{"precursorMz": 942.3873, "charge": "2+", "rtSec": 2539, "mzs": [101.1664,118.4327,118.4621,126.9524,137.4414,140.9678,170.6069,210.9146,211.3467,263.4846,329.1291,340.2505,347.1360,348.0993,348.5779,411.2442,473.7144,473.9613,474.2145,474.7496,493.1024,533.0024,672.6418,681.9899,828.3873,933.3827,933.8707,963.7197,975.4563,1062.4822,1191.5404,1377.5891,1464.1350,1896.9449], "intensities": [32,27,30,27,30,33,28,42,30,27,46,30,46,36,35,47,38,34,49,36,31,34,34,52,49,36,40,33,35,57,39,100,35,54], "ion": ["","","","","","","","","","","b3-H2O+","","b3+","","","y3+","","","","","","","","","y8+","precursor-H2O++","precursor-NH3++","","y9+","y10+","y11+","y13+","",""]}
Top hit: C[Carbamidomethyl]SVC[Carbamidomethyl]GEESFGTGSDHVR (probable, 90%)
Mods: carbamidomethylation on C1 and carbamidomethylation on C4
Chemical formula: C74H114N24O30S2
Calculated monoisotopic mass: 1882.7574 Da
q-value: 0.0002
Protein's organism: Marchantia polymorpha
Residues the ladder does not order: C1-V3, G5-E6, G10-D14, H15-R17

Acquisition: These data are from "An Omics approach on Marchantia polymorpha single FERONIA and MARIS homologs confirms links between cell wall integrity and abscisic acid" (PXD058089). The biological material was derived from Marchantia polymorpha. Sample details: run type: fraction series; material: thallus with rhizoids; pooled conditions: Tak-1, Tak-2, Mpfer-1, Mpmri-1; extract: strong cation exchange fractionation; fraction: SCX fraction 8. Proteins were subjected to digestion with trypsin. The peptide ions were fragmented by HCD; the mass spectrometer was Q Exactive Plus.